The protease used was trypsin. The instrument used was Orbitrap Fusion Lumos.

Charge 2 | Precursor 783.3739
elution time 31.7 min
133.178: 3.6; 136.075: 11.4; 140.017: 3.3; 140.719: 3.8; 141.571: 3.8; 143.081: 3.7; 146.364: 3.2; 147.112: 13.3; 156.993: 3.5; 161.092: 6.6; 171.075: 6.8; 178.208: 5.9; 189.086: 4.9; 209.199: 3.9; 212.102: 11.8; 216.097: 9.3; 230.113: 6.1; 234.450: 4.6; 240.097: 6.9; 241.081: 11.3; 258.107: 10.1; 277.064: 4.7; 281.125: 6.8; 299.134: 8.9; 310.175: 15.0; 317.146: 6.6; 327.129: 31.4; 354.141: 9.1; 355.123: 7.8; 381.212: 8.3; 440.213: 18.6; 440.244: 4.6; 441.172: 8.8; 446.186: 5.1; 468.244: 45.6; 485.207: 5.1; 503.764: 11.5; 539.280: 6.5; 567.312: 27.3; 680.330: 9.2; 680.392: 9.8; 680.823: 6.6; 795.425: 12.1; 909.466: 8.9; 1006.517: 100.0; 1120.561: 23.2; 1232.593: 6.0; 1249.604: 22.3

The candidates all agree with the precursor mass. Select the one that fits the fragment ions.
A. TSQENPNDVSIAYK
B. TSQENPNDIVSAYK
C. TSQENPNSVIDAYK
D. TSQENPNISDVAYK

Choice B (TSQENPNDIVSAYK).

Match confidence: 99%
Explained peaks: 136.075 is immonium Y | 147.112 is y1 | 161.092 is a2 | 171.075 is b2-18 | 189.086 is b2 | 212.102 is internal NP | 216.097 is internal SQ | 230.113 is internal QE-28 | 240.097 is internal QE-18 | 258.107 is internal QE | 299.134 is b3-18 | 310.175 is y2 | 317.146 is b3 | 327.129 is internal PND | 381.212 is y3 | 440.213 is internal PNDI | 441.172 is internal NPND | 446.186 is b4 | 468.244 is y4 | 503.764 is y9^2 | 539.280 is internal PNDIV | 567.312 is y5 | 680.330 is y12-18^2 | 680.392 is y6 | 680.823 is y12-17^2 | 795.425 is y7 | 909.466 is y8 | 1006.517 is y9 | 1120.561 is y10 | 1249.604 is y11